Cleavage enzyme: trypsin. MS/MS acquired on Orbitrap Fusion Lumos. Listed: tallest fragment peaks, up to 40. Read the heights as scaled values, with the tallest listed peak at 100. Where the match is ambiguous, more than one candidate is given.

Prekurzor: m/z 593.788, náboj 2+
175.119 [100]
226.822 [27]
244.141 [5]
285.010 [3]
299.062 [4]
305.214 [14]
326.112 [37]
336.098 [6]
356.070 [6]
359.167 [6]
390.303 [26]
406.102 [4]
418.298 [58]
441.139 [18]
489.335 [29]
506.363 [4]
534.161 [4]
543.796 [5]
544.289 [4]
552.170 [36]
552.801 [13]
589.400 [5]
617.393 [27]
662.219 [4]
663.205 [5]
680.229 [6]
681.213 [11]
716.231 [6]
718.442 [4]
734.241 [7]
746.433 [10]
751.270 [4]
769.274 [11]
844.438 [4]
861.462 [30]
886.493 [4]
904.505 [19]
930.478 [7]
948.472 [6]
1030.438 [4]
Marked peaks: [(175.119, "y1"), (305.214, "intact tag"), (326.112, "y2"), (390.303, "a1"), (418.298, "b1"), (441.139, "y3"), (489.335, "b2"), (552.170, "y4-H2O"), (589.400, "a3"), (617.393, "b3"), (680.229, "y5-H2O"), (681.213, "y5-NH3"), (718.442, "a4"), (746.433, "b4"), (751.270, "y6-H2O"), (769.274, "y6"), (844.438, "b5-NH3"), (861.462, "b5")]
Proposed peptides:
1. (tmtpro)-IAQEDC(triox)R, strong
Mods: a TMTpro tag on the N-terminus and trioxidation on C6 | Molecular formula: C40[13C]7H80N12[15N]2O19S | Bonds covered: 6 of 6 | Order not shown by the fragments: none